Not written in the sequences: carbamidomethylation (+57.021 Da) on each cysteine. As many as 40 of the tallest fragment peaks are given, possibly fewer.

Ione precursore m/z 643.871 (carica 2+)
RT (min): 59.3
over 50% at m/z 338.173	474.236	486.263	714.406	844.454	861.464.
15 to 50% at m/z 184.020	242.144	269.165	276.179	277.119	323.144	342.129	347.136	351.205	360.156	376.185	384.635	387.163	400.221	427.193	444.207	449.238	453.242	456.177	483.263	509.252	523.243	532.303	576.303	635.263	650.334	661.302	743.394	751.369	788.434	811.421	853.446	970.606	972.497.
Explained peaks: none
Candidate: unassigned
Measured neutral mass: 1285.727 Da

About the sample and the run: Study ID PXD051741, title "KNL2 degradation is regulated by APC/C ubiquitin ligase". Taxon: Arabidopsis thaliana. Sample conditions: extract: IgG bead affinity purification, in-gel tryptic digest. Digest: trypsin. Mass spectrometer: maXis.